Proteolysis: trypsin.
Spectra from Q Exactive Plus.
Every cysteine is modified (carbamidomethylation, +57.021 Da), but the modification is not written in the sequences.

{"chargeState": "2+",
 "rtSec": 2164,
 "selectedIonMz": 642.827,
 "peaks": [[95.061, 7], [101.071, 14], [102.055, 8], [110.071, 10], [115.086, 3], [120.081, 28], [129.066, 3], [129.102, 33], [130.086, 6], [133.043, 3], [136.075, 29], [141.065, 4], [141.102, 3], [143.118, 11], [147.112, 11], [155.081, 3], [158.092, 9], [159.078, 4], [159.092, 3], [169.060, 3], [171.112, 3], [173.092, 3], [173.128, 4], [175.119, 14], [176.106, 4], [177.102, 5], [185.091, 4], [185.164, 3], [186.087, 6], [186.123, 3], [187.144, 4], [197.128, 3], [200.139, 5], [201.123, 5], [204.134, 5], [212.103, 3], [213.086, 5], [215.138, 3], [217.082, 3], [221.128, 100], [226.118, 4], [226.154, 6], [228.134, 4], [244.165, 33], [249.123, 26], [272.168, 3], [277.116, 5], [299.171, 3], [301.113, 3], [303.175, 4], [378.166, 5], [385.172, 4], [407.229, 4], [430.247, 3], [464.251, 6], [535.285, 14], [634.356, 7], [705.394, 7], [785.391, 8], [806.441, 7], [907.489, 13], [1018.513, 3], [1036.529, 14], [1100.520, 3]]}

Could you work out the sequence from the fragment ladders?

Taking the precursor at m/z 642.827 with its charge of 2+, we get a neutral mass of 1283.639 Da.

y series, read from the C-terminus, starting from water plus a proton (19.018):
y1 147.112: +128.094 = K
y2 244.165: +97.053 = P
y3 407.229: +163.064 = Y
y4 464.251: +57.022 = G
y5 535.285: +71.034 = A
y6 634.356: +99.071 = V
y7 705.394: +71.038 = A
y8 806.441: +101.047 = T
y9 907.489: +101.048 = T
y10 1036.529: +129.040 = E
Delta mass, final y ion to intact peptide (MH+): 248.12 = perhaps F + T (order unknown)

b ladder, read from the N-terminal end, beginning with a proton (1.007):
b2 249.123: +248.116 = perhaps F + T (order unknown)
b3 378.166: +129.043 = E

These singly charged ions give only part of the sequence: [248.116 Da]ETTAVAGYPK.

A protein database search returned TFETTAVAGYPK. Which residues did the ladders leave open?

Gap 248.116 -> TF (248.116)
Whole peptide: calculated 1283.640 Da, measured 1283.639.

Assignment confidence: near certain
Fragment annotation:
101.071	int(AG-CO)
102.055	Imm-E
120.081	Imm-F
129.066	int(AG)
129.102	y1-H2O
130.086	y1-NH3
136.075	Imm-Y
143.118	int(AV-CO)
147.112	y1
155.081	int(TA-H2O)
171.112	int(AV)
173.092	int(TA)
221.128	a2
226.154	y2-H2O
228.134	int(VAG)
244.165	y2
249.123	b2
277.116	int(FE)
299.171	int(AVAG)
378.166	b3
407.229	y3
464.251	y4
535.285	y5
634.356	y6
705.394	y7
806.441	y8
907.489	y9
1018.513	y10-H2O
1036.529	y10